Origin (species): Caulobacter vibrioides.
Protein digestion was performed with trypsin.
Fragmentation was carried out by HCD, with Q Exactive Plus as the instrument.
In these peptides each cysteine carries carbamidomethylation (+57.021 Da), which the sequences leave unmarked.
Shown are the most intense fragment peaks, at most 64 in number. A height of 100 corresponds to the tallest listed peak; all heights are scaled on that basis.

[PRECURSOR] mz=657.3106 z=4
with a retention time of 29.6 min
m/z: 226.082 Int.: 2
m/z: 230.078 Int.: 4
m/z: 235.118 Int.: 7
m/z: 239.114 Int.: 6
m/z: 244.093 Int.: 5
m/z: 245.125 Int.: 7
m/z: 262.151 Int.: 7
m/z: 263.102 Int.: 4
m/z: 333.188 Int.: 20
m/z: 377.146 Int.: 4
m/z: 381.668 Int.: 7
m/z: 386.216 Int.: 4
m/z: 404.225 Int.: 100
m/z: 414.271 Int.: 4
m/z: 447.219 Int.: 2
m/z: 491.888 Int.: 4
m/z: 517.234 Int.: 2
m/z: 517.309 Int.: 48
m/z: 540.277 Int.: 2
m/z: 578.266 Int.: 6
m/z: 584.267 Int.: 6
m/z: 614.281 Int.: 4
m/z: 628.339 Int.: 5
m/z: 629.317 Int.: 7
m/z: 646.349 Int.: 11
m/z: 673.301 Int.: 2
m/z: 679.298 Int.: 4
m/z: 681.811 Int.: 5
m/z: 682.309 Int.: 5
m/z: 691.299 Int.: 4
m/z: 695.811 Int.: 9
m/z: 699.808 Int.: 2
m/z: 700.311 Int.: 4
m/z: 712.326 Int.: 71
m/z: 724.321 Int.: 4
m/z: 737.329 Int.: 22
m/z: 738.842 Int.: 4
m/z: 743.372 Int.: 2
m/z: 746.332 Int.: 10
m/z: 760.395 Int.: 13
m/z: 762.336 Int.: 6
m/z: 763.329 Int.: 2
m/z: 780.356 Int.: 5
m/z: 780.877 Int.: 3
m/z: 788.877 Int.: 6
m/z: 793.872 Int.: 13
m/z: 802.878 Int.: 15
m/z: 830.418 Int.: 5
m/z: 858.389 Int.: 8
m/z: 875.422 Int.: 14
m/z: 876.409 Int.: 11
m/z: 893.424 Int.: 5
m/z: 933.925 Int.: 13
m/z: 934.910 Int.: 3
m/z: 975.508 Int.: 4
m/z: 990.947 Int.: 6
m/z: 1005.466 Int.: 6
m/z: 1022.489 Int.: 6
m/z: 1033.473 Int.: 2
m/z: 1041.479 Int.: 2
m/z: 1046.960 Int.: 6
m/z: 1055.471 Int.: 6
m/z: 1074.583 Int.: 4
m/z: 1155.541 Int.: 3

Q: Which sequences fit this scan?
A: {"GAGPKEGDPHSHGYTLFDNEIAASR": "near certain"}

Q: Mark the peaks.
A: y4 404.225, b8 712.326, y5 517.309, b15-H2O^2+ 737.329, y3 333.188, b16^2+ 802.878, y8 875.422, b16-H2O^2+ 793.872, y7 760.395, b18^2+ 933.925, b17^2+ 876.409, y6 646.349, b15^2+ 746.332, b14^2+ 695.811, y8-NH3 858.389, y2 262.151, y2-NH3 245.125, internal PH 235.118, y14-NH3^2+ 788.877, y9 1022.489, b19^2+ 990.947, y9-NH3 1005.466, b20-NH3^2+ 1046.960, b20^2+ 1055.471, internal NE 244.093, y6-H2O 628.339, internal FD 263.102, internal FDN 377.146, internal DN 230.078, internal PHSHGY 679.298, b13^2+ 614.281, y4-H2O 386.216, b11^2+ 517.234, b6 540.277, y7-NH3 743.372, internal NE-H2O 226.082, b11 1033.473

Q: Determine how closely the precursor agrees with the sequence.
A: The theoretical value, m/z 657.3125, yields a relative error of -2.9 ppm.